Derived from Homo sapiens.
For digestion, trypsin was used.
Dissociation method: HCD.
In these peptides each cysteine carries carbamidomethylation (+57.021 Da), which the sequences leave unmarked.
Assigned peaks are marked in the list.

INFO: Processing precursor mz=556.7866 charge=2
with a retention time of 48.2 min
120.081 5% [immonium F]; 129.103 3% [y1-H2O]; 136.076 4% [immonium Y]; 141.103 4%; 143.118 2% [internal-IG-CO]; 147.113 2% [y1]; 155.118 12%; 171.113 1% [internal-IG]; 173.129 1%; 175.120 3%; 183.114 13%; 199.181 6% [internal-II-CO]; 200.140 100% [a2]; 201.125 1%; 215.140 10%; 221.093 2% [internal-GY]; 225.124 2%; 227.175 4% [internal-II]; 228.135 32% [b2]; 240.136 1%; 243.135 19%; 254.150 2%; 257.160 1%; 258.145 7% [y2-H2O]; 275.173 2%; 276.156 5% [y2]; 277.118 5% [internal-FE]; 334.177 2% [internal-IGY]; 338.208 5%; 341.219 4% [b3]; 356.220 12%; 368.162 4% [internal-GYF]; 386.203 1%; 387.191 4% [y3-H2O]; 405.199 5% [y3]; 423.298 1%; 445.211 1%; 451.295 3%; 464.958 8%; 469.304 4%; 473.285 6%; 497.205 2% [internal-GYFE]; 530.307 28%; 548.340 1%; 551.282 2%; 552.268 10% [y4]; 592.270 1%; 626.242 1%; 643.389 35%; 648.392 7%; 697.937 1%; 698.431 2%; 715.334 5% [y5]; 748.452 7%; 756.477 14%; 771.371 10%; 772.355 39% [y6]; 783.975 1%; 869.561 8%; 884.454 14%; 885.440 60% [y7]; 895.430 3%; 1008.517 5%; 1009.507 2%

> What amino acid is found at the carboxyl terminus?
That is lysine (K).

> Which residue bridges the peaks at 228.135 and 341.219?
Delta = 113.084; match: leucine or isoleucine (L/I) (residue mass 113.084).

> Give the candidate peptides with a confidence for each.
#1 NIIGYFEQ(+0.98)K	99%

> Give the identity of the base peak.
m/z: 200.140 | Ion: a2 | Description: the first 2 residues (NI), charge 1+, minus CO

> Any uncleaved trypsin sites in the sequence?
No missed cleavages.

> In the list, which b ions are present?
b2 and b3.